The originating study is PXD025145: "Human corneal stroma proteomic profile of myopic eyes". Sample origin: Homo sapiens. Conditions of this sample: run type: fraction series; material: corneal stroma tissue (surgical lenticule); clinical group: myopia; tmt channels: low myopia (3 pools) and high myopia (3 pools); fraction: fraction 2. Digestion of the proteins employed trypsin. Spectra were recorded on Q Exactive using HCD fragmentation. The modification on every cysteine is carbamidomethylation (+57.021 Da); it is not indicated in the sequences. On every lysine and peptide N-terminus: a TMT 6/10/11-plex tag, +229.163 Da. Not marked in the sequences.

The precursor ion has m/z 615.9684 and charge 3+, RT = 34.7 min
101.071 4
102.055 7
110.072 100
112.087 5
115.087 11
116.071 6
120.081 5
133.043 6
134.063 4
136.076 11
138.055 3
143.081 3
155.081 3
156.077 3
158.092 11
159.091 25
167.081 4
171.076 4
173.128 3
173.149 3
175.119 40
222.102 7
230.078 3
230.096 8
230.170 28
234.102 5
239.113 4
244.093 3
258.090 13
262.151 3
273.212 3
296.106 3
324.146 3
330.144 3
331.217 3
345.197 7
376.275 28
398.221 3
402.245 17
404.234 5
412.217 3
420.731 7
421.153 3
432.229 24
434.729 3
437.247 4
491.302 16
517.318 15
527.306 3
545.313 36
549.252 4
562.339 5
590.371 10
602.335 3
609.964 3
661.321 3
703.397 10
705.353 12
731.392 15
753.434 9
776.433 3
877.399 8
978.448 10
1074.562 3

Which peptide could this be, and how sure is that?
* N(+0.98)SLWHTGDTSDQVR	very high, 99%

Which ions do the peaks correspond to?
175.119 y1 | 402.245 y3 | 705.353 y6 | 877.399 y8 | 978.448 y9 | 345.197 b1 | 432.229 b2 | 545.313 b3 | 731.392 b4 | 434.729 b5^2+ | 158.092 y1-17 | 549.252 y10-18^2+ | 527.306 b3-18 | 404.234 a2 | 517.318 a3 | 703.397 a4 | 609.964 parent-18^3+ | 239.113 internal HT | 244.093 internal DQ | 324.146 internal WH | 101.071 Imm-Q | 110.072 Imm-H | 112.087 Imm-R-17 | 159.091 Imm-W | 230.170 tag ion

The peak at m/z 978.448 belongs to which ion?
m/z 978.448 is y9: the last 9 residues (TGDTSDQVR), charge 1+.